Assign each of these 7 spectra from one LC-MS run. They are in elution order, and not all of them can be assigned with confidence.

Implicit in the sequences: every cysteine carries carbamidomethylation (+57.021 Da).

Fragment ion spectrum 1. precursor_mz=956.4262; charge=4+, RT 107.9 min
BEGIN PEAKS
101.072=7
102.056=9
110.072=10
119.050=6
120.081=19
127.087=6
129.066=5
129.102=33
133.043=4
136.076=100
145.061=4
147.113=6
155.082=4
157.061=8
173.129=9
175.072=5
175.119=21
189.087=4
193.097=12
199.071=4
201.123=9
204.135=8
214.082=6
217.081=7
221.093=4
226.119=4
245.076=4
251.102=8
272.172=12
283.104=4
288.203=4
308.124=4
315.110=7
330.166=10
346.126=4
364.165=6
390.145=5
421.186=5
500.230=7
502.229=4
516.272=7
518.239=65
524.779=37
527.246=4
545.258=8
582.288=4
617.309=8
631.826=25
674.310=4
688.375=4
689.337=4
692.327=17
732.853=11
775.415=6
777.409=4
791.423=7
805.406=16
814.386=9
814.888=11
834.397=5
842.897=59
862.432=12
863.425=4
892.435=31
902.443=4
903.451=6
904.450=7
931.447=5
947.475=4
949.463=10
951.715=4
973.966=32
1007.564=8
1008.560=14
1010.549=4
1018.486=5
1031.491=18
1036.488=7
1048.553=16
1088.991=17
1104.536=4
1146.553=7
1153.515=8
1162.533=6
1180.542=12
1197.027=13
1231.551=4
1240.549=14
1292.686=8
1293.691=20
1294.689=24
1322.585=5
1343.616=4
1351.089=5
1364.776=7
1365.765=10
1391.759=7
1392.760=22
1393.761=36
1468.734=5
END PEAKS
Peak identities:
175.12 y1 +R
288.20 y2 +L
1048.55 y9
524.78 y9^2+
582.29 y10^2+ +D
631.83 y11^2+ +V
689.34 y12^2+ +D
732.85 y13^2+ +S
814.39 y14^2+ +Y
842.90 y15^2+ +G
892.44 y16^2+ +V
973.97 y17^2+ +Y
1031.49 y18^2+ +D
1088.99 y19^2+ +D
1153.52 y20^2+ +E
1197.03 y21^2+ +S
1240.55 y22^2+ +S
545.26 b5
692.33 b6 +F
805.41 b7 +L
862.43 b8 +G
949.46 b9 +S
1036.49 b10 +S
1180.54 b12 +SG
1343.62 b13 +Y
688.38 y6-NH3
775.42 y7-NH3
903.45 y8-NH3
516.27 y9-NH3^2+
1146.55 y10-NH3
834.40 y15-NH3^2+
1231.55 y22-H2O^2+
527.25 b5-H2O
674.31 b6-H2O
931.45 b9-H2O
1018.49 b10-H2O
1162.53 b12-H2O
777.41 a7
145.06 int GS
157.06 int SS-H2O
175.07 int SS
189.09 int SE-CO
193.10 int GY-CO
199.07 int SE-H2O
217.08 int SE
221.09 int GY
245.08 int ED
251.10 int YS
308.12 int SGY
346.13 int TED
101.07 immonium Q
102.06 immonium E
120.08 immonium F
136.08 immonium Y
814.89 y14^2+ M+1
904.45 y8-NH3 M+1
Matches:
#1 KATEDFLGSSSGYSSEDDYVGYSDVDQQSSSSRLR (almost certain, 99%)
Monoisotopic mass: 3821.6776 Da
Cleavages seen: 23 of 34
Source protein: SUN domain-containing protein 2 (SUN2, Q9UH99)
Measured neutral mass: 3821.676 Da

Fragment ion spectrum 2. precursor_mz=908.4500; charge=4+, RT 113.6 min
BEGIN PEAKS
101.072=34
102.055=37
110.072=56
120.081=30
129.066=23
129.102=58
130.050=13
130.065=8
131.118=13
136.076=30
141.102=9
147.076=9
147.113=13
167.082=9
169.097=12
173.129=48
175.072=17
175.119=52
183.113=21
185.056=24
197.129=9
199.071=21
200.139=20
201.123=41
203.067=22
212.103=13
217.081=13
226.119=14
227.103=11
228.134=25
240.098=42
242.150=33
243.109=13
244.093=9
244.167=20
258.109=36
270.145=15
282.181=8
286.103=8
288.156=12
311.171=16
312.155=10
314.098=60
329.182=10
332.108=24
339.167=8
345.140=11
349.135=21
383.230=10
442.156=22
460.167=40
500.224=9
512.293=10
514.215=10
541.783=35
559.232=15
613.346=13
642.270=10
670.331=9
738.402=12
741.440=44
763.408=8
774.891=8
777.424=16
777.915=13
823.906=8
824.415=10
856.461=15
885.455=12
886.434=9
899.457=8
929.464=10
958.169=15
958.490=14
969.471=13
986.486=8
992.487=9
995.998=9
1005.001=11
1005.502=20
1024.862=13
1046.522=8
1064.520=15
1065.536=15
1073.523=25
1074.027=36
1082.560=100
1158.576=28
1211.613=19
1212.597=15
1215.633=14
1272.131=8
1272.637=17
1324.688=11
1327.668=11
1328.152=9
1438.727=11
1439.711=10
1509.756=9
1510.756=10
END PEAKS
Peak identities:
175.12 y1 +R
512.29 y4 +TVH
613.35 y5 +T
741.44 y6 +K
856.46 y7 +D
1082.56 y9 +PE
541.78 y9^2+
1211.61 y10 +E
1324.69 y11 +L
1438.73 y12 +N
1509.76 y13 +A
823.91 y14^2+ +H
969.47 y17^2+ +GAY
1005.00 y18^2+ +A
670.33 y18^3+
1073.52 y19^2+ +H
1158.58 y21^2+ +GI
1272.64 y23^2+ +N[+0.9840]L
1024.86 y28^3+
203.07 b2 +DS
332.11 b3 +E
460.17 b4 +Q
559.23 b5 +V
1065.54 y9-NH3
996.00 y18-H2O^2+
1064.52 y19-H2O^2+
1327.67 y24-H2O^2+
1328.15 y24-NH3^2+
185.06 b2-H2O
314.10 b3-H2O
442.16 b4-H2O
642.27 b6-H2O
175.07 a2
129.07 int AG
173.13 int VT-CO
183.11 int VT-H2O
199.07 int SE-H2O
200.14 int QV-CO
201.12 int VT
217.08 int SE
227.10 int EP
228.13 int QV
240.10 int EQ-H2O
242.15 int LQ
244.09 int QN[+0.9840]
258.11 int EQ
270.15 int TVS-H2O
288.16 int TVS
311.17 int QVT-H2O
329.18 int QVT
345.14 int SEQ
101.07 immonium Q
102.06 immonium E
110.07 immonium H
136.08 immonium Y
824.42 y14^2+ M+1
1005.50 y18^2+ M+1
1074.03 y19^2+ M+1
1510.76 y13 M+1
Matches:
#1 DSEQVTVSLQN[+0.9840]LGIHAGAYHANLEPEDKTTVHR (more likely than not, 65%)
#2 DSEQVTVSLQ[+0.9840]NLGIHAGAYHANLEPEDKTTVHR (less likely, 25%)
#3 DSEQVTVSLQNLGIHAGAYHANLEPEDKTTVHR as its M+1 isotope (less likely, 5%)
Source protein: ATP-dependent DNA helicase Q1 (RECQL, P46063)
Measured neutral mass: 3629.771 Da

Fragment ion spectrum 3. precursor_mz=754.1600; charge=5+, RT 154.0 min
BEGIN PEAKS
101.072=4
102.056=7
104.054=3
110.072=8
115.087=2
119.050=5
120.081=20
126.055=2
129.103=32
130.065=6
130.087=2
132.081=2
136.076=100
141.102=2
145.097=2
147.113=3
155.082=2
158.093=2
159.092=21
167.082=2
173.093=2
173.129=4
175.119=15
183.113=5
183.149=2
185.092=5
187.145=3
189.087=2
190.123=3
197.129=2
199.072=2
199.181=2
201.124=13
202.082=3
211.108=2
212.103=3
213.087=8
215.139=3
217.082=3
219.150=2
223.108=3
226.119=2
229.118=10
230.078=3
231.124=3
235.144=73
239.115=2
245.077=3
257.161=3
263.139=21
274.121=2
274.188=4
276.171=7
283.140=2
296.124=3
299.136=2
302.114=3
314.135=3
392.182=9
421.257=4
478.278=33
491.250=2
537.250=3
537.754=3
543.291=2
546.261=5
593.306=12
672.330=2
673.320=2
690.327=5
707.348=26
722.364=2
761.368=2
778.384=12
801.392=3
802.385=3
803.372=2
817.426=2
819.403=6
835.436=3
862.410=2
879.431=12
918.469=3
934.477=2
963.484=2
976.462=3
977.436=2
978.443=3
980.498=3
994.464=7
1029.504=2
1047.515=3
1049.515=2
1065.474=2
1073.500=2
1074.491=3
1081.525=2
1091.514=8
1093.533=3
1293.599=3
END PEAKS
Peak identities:
175.12 y1 +R
274.19 y2 +V
421.26 y3 +F
478.28 y4 +G
593.31 y5 +D
707.35 y6 +N
778.38 y7 +A
879.43 y8 +T
994.46 y9 +D
1091.51 y10 +P
546.26 y10^2+
963.48 y18^2+
1293.60 y23^2+
263.14 b2 +YV
392.18 b3 +E
491.25 b4 +V
158.09 y1-NH3
257.16 y2-NH3
690.33 y6-NH3
862.41 y8-NH3
977.44 y9-NH3
1073.50 y10-H2O
1074.49 y10-NH3
537.25 y10-H2O^2+
835.44 b7-H2O
235.14 a2
145.10 int TA-CO
155.08 int GP
167.08 int SP-H2O
173.09 int TA
185.09 int SP
189.09 int DT-CO
199.07 int DT-H2O
201.12 int VE-CO
202.08 int SN
211.11 int VE-H2O
212.10 int PN
213.09 int PD
217.08 int DT
229.12 int VE
230.08 int NN[+0.9840]
239.12 int HT
274.12 int DW-CO
276.17 int FK
296.12 int PDT-H2O
299.14 int PNS
302.11 int DW
314.14 int PDT
102.06 immonium E
104.05 immonium M
110.07 immonium H
120.08 immonium F
136.08 immonium Y
159.09 immonium W
537.75 y10-H2O^2+ M+1
978.44 y9-NH3 M+1
Matches:
#1 YVEVFKSNN[+0.9840]VEMDWVLKHTGPNSPDTANDGFVR (less likely, 35%)
#2 YVEVFKSN[+0.9840]NVEMDWVLKHTGPNSPDTANDGFVR (less likely, 35%)
#3 YVEVFKSNNVEMDWVLKHTGPNSPDTANDGFVR as its M+1 isotope (less likely, 10%)
#4 YVEVFKSNNVEMDWVLKHTGPN[+0.9840]SPDTANDGFVR (less likely, 5%)
Source protein: Heterogeneous nuclear ribonucleoprotein H (HNRNPH1, P31943)
Measured neutral mass: 3765.764 Da

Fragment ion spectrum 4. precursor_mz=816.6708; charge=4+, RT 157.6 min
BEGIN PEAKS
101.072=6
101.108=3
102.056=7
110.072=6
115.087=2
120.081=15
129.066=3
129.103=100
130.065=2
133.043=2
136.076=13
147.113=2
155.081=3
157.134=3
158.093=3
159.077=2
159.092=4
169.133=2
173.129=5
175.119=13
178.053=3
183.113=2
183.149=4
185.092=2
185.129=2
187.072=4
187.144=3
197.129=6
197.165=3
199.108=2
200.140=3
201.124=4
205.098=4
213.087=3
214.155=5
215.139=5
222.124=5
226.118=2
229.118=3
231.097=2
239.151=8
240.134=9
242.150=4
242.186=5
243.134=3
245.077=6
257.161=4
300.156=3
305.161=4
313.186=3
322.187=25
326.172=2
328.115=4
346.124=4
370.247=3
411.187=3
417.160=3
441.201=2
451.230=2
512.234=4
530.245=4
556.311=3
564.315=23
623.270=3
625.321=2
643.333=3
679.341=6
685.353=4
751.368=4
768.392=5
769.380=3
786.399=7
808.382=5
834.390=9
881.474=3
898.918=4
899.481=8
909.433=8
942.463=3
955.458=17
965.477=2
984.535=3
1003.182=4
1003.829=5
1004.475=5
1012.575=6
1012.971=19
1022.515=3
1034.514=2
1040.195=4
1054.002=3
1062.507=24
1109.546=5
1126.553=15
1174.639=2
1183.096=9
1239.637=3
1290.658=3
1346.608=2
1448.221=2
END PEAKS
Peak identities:
175.12 y1 +R
322.19 y2 +F
451.23 y3 +E
226.12 y3^2+
564.32 y4 +L
679.34 y5 +D
808.38 y6 +E
909.43 y7 +T
1022.52 y8 +L
1109.55 y9 +S
834.39 y13^2+
898.92 y14^2+ +E
955.46 y15^2+ +L
1012.97 y16^2+ +D
1062.51 y17^2+ +V
1126.55 y18^2+ +K
751.37 y18^3+
1183.10 y19^2+ +L
1239.64 y20^2+ +L
965.48 y24^3+
1003.18 y25^3+ +L
257.16 b2 +KQ
370.25 b3 +L
556.31 b5 +AD
685.35 b6 +E
786.40 b7 +T
899.48 b8 +L
1012.58 b9 +L
158.09 y1-NH3
305.16 y2-NH3
239.15 b2-H2O
240.13 b2-NH3
768.39 b7-H2O
769.38 b7-NH3
881.47 b8-H2O
101.11 a1
157.13 int LA-CO
159.08 int AD-CO
173.13 int SL-CO
183.11 int SL-H2O
185.13 int LA
187.07 int AD
187.14 int TL-CO
197.13 int TL-H2O
201.12 int SL
213.09 int ET-H2O
214.16 int QL-CO
215.14 int TL
229.12 int DL
231.10 int ET
242.15 int QL
242.19 int LK
243.13 int LE
245.08 int DE
300.16 int LAD
313.19 int QLA
328.12 int DET-H2O
346.12 int DET
417.16 int ADET
101.07 immonium Q
102.06 immonium E
120.08 immonium F
133.04 immonium C(cam)
Matches:
#1 KQLADETLLKVDLENRCQSLTEDLEFR (almost certain, 99%)
Monoisotopic mass: 3262.6504 Da
Cleavages seen: 21 of 26
Source protein: Lamin-B1 (LMNB1, P20700)
Measured neutral mass: 3262.654 Da

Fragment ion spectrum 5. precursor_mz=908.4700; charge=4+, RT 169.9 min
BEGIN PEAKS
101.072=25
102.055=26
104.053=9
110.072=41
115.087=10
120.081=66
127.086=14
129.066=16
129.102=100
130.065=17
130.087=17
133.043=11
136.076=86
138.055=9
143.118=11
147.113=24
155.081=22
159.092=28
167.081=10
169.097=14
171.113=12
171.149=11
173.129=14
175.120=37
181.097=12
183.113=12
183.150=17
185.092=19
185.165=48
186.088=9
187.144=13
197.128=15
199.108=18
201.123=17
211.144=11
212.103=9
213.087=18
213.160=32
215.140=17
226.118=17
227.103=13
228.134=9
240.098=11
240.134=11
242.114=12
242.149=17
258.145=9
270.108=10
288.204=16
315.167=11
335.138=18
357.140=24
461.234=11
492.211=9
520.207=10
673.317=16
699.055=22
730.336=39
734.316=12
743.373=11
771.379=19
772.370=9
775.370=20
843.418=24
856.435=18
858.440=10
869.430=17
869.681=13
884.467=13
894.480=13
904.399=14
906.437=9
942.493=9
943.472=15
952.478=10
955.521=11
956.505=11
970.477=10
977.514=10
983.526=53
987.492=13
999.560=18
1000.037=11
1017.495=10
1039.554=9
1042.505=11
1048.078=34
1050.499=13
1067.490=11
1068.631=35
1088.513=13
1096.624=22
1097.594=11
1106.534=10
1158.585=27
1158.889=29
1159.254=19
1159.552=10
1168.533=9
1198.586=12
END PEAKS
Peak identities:
147.11 y1 +K
461.23 y4 +ENA
673.32 y6 +PD
730.34 y7 +G
843.42 y8 +L
956.51 y9 +L
213.16 b2 +VI
983.53 b9
129.10 y1-H2O
130.09 y1-NH3
201.12 y2-NH3
315.17 y3-NH3
942.49 y17-H2O^2+
856.44 b16-NH3^2+
185.17 a2
242.11 int PGS
270.11 int GPD
357.14 int PGSD
520.21 int PGSDY
101.07 immonium Q
102.06 immonium E
136.08 immonium Y
Matches:
#1 VILQGRDSNIPGSDYINANYIKNQLLGPDENAK as its M+1 isotope (highly likely, 85%)
Monoisotopic mass: 3628.8485 Da
Cleavages seen: 8 of 32
Source protein: Tyrosine-protein phosphatase non-receptor type 6 (PTPN6, P29350)
Measured neutral mass: 3629.851 Da (M+1 peak)

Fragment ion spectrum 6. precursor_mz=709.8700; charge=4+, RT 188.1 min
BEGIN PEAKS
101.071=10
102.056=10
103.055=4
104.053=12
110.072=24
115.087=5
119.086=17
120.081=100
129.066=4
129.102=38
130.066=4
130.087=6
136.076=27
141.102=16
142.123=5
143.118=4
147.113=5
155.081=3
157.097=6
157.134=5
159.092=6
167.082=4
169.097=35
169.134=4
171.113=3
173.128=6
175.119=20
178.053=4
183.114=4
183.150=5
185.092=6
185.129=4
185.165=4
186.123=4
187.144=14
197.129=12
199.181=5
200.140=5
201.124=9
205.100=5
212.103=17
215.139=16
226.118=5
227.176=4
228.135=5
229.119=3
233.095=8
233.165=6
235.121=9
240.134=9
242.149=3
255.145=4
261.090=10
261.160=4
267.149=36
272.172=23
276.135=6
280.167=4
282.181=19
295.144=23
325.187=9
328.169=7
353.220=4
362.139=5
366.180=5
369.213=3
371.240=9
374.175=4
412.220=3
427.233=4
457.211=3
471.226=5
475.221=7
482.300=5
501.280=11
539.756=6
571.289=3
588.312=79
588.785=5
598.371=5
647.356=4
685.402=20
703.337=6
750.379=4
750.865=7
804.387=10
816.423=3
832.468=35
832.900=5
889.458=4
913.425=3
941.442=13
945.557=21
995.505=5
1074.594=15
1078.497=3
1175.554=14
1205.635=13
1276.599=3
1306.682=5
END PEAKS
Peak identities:
175.12 y1 +R
588.31 y5
703.34 y6 +D
804.39 y7 +T
941.44 y8 +H
471.23 y8^2+
1078.50 y9 +H
539.76 y9^2+
1175.55 y10 +P
1276.60 y11 +T
889.46 y15^2+
295.14 b2 +FF
366.18 b3 +A
647.36 b6 +PAI
571.29 y5-NH3
750.87 y13-NH3^2+
267.15 a2
240.13 int APA
282.18 int PAI
325.19 int PNL
353.22 int APAI
412.22 int LSPN
482.30 int PAILS
101.07 immonium Q
110.07 immonium H
120.08 immonium F
Matches:
#1 FFAPAILSPNLFQLTPHHTDPQTSR as its M+1 isotope (highly likely, 85%)
#2 FFAPAILSPN[+0.9840]LFQLTPHHTDPQTSR (less likely, 5%)
Monoisotopic mass: 2834.4504 Da
Cleavages seen: 12 of 24
Source protein: Ras GTPase-activating protein 3 (RASA3, Q14644)
Measured neutral mass: 2835.451 Da (M+1 peak)

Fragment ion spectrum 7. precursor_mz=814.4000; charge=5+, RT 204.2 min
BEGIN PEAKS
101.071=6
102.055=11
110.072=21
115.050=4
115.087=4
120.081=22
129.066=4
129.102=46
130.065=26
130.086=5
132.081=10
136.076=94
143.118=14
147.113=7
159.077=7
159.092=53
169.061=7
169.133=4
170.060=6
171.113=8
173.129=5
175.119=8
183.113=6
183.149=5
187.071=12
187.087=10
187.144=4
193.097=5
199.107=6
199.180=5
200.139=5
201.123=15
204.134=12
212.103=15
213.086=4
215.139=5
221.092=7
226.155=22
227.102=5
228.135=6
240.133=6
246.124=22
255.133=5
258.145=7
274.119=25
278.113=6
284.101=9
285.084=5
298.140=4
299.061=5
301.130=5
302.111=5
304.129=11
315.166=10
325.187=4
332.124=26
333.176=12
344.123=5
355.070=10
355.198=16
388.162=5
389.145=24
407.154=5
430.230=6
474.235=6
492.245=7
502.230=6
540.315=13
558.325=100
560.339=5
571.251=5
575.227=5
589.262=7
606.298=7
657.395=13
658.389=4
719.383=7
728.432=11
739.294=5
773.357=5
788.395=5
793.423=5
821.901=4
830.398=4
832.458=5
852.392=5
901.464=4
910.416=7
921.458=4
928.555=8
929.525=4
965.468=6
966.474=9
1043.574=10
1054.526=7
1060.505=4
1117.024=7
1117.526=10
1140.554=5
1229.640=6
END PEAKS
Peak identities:
147.11 y1 +K
204.13 y2 +G
333.18 y3 +E
558.33 y5 +PK
657.40 y6 +V
728.43 y7 +A
928.56 y9 +IS
1043.57 y10 +D
1229.64 y11 +W
187.07 b2 +EG
407.15 b4 +YG
129.10 y1-H2O
130.09 y1-NH3
315.17 y3-H2O
540.32 y5-H2O
169.06 b2-H2O
332.12 b3-H2O
389.15 b4-H2O
502.23 b5-H2O
589.26 b6-H2O
102.06 a1
159.08 a2
143.12 int GL-CO
171.11 int GL
173.13 int LS-CO
183.11 int LS-H2O
187.14 int TI-CO
193.10 int GY-CO
200.14 int NL-CO
201.12 int LS
212.10 int NP
215.14 int TI
221.09 int GY
226.16 int PK
228.14 int NL
240.13 int KE-H2O
246.12 int SW-CO
258.15 int KE
274.12 int SW
278.11 int GYG
301.13 int WN
302.11 int WD
325.19 int PNL
355.20 int PKE
388.16 int SWN
575.23 int CLWD
606.30 int PNLSGH
110.07 immonium H
136.08 immonium Y
159.09 immonium W
Matches:
#1 EGYGLSWNPNLSGHLLSASDDHTICLWDISAVPKEGK as its M+1 isotope (highly likely, 85%)
Monoisotopic mass: 4065.9531 Da
Cleavages seen: 11 of 36
Source protein: Histone-binding protein RBBP4 (RBBP4, Q09028)
Measured neutral mass: 4066.964 Da (M+1 peak)

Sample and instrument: Sample species: Homo sapiens. The sample: material: peripheral blood mononuclear cells; treatment: inflammatory stimulation; extract: nuclear proteins; method: Q Exactive LC-MS/MS. The protease here was trypsin. Fragment ions were generated by HCD.